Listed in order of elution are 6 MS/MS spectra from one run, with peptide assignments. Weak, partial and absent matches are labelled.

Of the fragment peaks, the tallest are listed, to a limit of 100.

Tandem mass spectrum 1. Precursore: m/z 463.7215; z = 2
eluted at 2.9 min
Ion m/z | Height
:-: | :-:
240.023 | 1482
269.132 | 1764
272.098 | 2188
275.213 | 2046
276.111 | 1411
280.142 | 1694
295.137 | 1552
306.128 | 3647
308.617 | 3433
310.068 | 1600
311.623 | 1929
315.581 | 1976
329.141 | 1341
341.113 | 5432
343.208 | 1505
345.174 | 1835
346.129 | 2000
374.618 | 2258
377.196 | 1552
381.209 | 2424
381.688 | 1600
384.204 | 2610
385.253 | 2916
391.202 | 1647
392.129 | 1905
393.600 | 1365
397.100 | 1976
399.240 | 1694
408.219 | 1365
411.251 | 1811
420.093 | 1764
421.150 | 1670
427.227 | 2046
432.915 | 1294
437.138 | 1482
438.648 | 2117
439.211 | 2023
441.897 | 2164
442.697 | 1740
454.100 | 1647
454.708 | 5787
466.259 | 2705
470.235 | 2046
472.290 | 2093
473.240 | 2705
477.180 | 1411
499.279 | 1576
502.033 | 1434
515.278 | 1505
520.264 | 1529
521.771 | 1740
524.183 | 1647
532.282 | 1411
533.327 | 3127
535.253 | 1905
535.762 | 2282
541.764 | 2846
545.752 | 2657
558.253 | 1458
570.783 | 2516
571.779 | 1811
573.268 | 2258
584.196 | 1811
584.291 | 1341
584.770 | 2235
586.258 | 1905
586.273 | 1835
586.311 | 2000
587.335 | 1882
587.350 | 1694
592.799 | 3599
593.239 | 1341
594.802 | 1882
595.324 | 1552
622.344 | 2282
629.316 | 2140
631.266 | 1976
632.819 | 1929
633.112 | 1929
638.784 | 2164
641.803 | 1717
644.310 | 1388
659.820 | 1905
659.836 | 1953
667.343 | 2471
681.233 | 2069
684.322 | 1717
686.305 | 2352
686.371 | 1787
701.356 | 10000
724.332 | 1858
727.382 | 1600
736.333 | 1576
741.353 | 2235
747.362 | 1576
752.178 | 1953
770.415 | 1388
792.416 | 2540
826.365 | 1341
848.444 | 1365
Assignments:
| m/z | ion |
|---|---|
| 341.113 | b3 |
| 385.253 | y3 |
| 437.138 | b5-H2O |
| 454.708 | p-H2O^2 |
| 472.290 | y4 |
| 524.183 | b6-H2O |
| 684.322 | y7-NH3 |
| 701.356 | y7 |
ID: QD(-h2o)DGGSPIR
Estimated confidence: speculative

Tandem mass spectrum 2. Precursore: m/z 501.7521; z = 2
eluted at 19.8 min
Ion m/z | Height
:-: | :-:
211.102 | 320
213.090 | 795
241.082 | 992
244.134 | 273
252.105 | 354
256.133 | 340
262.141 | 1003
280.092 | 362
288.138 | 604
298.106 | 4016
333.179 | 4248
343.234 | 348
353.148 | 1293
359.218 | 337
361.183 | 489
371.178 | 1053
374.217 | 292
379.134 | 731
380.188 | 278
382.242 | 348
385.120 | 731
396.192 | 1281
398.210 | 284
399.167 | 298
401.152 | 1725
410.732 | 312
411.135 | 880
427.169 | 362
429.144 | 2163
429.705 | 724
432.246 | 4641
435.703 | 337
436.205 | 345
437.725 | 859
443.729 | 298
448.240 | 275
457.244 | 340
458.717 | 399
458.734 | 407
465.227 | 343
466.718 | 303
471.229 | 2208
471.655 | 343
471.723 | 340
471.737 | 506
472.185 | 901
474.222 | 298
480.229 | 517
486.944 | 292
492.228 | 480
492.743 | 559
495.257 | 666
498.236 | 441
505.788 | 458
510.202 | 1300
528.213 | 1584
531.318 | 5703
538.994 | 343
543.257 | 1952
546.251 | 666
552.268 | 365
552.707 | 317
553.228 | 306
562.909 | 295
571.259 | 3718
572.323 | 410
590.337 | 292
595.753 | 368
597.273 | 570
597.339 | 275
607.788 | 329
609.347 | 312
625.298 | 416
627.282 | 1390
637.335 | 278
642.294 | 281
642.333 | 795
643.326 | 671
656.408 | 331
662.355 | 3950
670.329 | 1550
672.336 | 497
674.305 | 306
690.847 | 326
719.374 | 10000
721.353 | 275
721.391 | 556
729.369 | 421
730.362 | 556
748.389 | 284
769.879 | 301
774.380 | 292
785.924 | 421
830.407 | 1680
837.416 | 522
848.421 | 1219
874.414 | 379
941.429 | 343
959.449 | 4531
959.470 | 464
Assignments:
| m/z | ion |
|---|---|
| 213.090 | T(-h2o)E internal |
| 244.134 | y2-H2O |
| 256.133 | a3 |
| 262.141 | y2 |
| 288.138 | GMV internal |
| 333.179 | y3 |
| 401.152 | T(-h2o)EGM internal |
| 432.246 | y4 |
| 472.185 | b5 |
| 492.743 | p-H2O^2 |
| 531.318 | y5 |
| 571.259 | b6 |
| 642.333 | a7 |
| 662.355 | y6 |
| 670.329 | b7 |
| 719.374 | y7 |
| 830.407 | y8-H2O |
| 848.421 | y8 |
ID: AT(-h2o)EGMVVADK
Estimated confidence: good

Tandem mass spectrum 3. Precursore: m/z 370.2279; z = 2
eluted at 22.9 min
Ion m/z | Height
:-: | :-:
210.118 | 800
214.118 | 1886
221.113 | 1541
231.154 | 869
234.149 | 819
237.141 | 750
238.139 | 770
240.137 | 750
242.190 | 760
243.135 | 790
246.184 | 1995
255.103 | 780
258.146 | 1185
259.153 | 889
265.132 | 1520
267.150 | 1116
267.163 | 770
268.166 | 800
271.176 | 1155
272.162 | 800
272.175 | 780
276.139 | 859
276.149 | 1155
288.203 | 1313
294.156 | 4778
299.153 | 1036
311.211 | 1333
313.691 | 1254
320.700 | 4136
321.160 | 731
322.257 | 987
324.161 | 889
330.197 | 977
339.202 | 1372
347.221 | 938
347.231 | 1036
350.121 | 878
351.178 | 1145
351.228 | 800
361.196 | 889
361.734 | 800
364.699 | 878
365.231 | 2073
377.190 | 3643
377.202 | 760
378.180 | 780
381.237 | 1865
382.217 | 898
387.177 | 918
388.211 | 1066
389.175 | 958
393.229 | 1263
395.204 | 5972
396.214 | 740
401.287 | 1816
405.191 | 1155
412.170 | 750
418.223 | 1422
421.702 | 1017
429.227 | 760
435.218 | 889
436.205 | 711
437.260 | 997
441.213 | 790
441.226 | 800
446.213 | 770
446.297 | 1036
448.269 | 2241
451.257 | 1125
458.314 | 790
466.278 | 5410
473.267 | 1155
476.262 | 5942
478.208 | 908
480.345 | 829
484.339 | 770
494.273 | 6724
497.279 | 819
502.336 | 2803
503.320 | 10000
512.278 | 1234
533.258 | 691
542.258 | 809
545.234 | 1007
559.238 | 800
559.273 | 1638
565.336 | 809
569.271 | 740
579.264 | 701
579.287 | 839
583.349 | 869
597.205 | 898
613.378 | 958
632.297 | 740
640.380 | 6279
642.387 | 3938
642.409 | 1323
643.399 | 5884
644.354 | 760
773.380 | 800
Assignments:
| m/z | ion |
|---|---|
| 240.137 | GVT-H2O internal |
| 246.184 | y2 |
| 258.146 | GVT internal |
| 276.149 | b3-H2O |
| 294.156 | b3 |
| 330.197 | y3-NH3 |
| 347.231 | y3 |
| 365.231 | a4 |
| 393.229 | b4 |
| 395.204 | HGVT internal |
| 446.297 | y4 |
| 466.278 | a5 |
| 476.262 | b5-H2O |
| 494.273 | b5 |
| 503.320 | y5 |
| 640.380 | y6 |
ID: VHGVTVK
Estimated confidence: good

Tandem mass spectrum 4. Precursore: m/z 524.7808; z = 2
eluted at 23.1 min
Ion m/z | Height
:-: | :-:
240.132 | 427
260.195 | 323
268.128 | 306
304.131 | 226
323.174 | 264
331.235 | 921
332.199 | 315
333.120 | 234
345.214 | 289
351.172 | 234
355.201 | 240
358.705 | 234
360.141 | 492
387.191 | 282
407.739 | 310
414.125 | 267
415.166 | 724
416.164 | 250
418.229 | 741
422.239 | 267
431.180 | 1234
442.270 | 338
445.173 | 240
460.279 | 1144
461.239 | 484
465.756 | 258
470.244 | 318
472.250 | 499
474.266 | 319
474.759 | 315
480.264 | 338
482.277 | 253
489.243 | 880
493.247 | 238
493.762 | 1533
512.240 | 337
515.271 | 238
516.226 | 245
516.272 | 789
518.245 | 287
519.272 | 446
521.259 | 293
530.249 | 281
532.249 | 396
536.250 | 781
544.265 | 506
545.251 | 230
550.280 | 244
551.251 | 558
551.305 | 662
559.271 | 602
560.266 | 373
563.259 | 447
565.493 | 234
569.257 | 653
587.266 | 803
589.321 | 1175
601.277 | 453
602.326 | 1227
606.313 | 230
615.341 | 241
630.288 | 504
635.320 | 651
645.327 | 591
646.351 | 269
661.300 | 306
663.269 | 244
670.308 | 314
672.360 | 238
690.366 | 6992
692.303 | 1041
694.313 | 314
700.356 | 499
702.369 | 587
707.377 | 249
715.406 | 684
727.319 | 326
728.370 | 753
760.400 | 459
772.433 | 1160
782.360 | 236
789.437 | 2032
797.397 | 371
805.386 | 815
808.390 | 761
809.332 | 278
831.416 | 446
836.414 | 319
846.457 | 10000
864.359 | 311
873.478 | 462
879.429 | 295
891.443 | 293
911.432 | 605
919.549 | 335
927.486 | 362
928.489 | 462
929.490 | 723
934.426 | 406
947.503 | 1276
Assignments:
| m/z | ion |
|---|---|
| 260.195 | y2 |
| 331.235 | y3 |
| 360.141 | TEE internal |
| 387.191 | GVTE internal |
| 431.180 | TEEA internal |
| 442.270 | y4-H2O |
| 460.279 | y4 |
| 516.272 | p-NH3^2 |
| 589.321 | y5 |
| 672.360 | y6-H2O |
| 690.366 | y6 |
| 789.437 | y7 |
| 846.457 | y8 |
| 929.490 | y9-H2O |
| 947.503 | y9 |
ID: TTGVTEEALK
Estimated confidence: firm

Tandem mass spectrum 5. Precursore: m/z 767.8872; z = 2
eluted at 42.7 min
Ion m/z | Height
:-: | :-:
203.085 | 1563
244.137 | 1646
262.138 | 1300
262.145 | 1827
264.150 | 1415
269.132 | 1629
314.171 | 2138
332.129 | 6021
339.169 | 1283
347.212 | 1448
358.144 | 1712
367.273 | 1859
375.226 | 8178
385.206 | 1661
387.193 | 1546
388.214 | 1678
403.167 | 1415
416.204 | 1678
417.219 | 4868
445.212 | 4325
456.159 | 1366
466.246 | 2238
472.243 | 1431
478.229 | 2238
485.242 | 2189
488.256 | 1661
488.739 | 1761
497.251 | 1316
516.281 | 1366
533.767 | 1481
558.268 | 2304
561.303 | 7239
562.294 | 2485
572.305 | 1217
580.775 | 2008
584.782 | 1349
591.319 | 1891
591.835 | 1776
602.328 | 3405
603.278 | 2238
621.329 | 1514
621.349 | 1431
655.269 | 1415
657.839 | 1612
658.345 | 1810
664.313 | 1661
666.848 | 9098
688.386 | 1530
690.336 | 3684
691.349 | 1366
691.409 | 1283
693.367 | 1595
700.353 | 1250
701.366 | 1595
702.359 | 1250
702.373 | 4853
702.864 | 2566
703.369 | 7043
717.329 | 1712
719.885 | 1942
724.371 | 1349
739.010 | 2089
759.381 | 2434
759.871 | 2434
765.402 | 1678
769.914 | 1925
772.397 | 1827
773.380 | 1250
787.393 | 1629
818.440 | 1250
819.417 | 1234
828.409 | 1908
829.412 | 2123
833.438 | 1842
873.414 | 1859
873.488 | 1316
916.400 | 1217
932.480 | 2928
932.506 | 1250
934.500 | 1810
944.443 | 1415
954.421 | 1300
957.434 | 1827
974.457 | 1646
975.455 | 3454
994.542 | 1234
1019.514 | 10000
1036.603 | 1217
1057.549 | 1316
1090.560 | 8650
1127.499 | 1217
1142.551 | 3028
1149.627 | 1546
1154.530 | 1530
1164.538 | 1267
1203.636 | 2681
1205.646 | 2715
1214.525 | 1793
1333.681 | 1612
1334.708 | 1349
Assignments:
| m/z | ion |
|---|---|
| 203.085 | b2 |
| 262.138 | y2 |
| 314.171 | AEL internal |
| 332.129 | b3 |
| 375.226 | y3 |
| 385.206 | AELA internal |
| 417.219 | a4 |
| 445.212 | b4 |
| 558.268 | NKEW internal |
| 561.303 | y4 |
| 580.775 | b10^2 |
| 602.328 | y10^2 |
| 603.278 | b6 |
| 657.839 | y11-H2O^2 |
| 658.345 | y11-H2O^2+i |
| 666.848 | y11^2 |
| 690.336 | y5 |
| 693.367 | y12-H2O^2 |
| 702.359 | y12^2 |
| 717.329 | b7 |
| 759.381 | p-NH3^2 |
| 818.440 | y6 |
| 932.480 | y7 |
| 957.434 | b9-NH3 |
| 974.457 | b9 |
| 1019.514 | y8 |
| 1090.560 | y9 |
| 1142.551 | b10-H2O |
| 1203.636 | y10 |
ID: MAELASNKEWLDK
Estimated confidence: firm

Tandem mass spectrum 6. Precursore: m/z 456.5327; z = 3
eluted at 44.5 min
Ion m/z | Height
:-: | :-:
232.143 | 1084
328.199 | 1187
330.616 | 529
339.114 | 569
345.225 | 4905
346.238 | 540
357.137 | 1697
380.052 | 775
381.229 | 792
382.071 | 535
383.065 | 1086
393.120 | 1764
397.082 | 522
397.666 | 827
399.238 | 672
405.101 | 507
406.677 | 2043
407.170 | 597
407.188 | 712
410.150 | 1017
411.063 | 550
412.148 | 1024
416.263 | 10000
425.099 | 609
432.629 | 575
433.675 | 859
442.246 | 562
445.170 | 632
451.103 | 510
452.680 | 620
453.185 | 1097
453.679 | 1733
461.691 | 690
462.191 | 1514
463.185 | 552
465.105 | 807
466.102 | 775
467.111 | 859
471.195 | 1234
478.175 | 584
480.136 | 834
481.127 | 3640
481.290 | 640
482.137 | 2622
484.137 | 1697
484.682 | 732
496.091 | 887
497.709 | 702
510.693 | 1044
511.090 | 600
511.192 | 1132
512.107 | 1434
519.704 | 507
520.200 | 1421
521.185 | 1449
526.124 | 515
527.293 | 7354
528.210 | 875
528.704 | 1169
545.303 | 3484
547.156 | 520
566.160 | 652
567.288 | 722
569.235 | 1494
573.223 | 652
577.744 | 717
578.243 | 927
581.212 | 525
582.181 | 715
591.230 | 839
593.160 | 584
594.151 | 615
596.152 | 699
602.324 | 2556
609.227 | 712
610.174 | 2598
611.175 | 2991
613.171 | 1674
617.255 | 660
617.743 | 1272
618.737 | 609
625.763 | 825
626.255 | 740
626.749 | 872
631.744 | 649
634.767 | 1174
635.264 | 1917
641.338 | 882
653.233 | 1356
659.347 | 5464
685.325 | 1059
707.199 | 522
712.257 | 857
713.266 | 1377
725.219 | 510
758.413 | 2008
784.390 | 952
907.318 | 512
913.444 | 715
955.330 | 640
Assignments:
| m/z | ion |
|---|---|
| 232.143 | y2 |
| 328.199 | y3-NH3 |
| 345.225 | y3 |
| 399.238 | y4-NH3 |
| 416.263 | y4 |
| 461.691 | y9-H2O^2 |
| 527.293 | y5-H2O |
| 528.210 | y10^2 |
| 545.303 | y5 |
| 577.744 | y11^2 |
| 578.243 | y11^2+i |
| 602.324 | y6 |
| 610.174 | b5 |
| 625.763 | y12-H2O^2 |
| 626.255 | y12-NH3^2 |
| 634.767 | y12^2 |
| 641.338 | y7-H2O |
| 659.347 | y7 |
| 758.413 | y8 |
ID: VNVDEVGGEALGR plus an iron(III) ion in place of three protons (+52.911 Da), site not determined
Estimated confidence: good

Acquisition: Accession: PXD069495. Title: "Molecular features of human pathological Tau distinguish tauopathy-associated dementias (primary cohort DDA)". The sample originates from Homo sapiens. Sample details: material: cerebral cortex; clinical group: chronic traumatic encephalopathy; extract: sarkosyl-insoluble fraction. Peptides were generated by digestion with trypsin. Spectrometer: timsTOF Pro.